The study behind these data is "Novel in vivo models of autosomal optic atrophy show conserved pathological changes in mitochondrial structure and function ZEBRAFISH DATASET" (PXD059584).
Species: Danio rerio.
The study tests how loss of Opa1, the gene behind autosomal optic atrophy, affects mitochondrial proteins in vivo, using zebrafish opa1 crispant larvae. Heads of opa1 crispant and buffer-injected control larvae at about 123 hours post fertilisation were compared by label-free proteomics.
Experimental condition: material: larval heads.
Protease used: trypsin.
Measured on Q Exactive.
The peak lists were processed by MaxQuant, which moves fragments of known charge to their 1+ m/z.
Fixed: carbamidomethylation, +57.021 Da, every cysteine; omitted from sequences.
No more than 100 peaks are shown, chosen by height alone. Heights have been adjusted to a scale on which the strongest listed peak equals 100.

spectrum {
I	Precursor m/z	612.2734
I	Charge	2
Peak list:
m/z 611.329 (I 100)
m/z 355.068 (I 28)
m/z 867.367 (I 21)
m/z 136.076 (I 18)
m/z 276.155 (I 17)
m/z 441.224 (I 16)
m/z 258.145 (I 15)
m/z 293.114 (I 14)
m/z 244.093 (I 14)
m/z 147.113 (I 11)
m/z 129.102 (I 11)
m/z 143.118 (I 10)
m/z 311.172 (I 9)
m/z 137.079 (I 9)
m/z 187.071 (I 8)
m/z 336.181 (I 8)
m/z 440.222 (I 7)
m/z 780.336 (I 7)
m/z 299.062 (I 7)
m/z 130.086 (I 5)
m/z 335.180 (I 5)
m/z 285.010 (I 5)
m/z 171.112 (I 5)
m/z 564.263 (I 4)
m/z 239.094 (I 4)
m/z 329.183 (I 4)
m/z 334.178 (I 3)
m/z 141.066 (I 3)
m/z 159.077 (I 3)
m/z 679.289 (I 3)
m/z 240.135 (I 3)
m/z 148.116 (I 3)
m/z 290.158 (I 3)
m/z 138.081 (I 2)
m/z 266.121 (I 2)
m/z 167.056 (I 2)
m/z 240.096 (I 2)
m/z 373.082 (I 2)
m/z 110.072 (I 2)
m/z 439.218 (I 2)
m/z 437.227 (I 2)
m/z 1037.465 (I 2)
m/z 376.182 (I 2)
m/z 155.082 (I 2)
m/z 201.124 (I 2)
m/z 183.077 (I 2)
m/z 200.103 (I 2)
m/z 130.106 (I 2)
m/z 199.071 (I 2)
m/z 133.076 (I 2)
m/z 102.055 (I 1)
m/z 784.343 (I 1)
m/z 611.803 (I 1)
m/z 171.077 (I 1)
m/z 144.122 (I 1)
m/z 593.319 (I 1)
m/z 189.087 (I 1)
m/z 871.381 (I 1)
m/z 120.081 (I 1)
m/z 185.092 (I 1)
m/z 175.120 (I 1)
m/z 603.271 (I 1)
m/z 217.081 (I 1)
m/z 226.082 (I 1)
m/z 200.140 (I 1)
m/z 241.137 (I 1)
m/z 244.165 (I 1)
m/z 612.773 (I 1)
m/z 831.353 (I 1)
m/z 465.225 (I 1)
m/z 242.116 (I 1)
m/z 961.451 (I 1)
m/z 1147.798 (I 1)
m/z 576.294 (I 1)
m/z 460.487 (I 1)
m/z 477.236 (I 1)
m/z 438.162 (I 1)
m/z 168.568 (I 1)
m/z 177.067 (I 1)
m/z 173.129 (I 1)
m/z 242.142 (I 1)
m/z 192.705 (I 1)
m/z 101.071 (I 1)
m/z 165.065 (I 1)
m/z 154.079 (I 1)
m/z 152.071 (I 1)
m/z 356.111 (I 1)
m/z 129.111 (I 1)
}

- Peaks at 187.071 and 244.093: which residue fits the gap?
  Taking the difference yields 57.022, in agreement with glycine (G), residue mass 57.021.

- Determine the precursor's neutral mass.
  1222.532 Da, found by subtracting 1.00728 from the m/z and multiplying the difference by 2.

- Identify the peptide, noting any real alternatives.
  ADGLSTDSTNDK
Probability: 99%

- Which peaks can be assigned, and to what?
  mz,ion
147.113,y1
376.182,y3
564.263,y5
679.289,y6
780.336,y7
867.367,y8
1037.465,y10
187.071,b2
244.093,b3
129.102,y1-H2O
130.086,y1-NH3
226.082,b3-H2O
159.077,a2
603.271,p-H2O^2
240.135,internal GLS-H2O
258.145,internal GLS
130.106,y1-H2O iso1
148.116,y1 iso1
241.137,internal GLS-H2O iso1

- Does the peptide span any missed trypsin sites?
  No, none.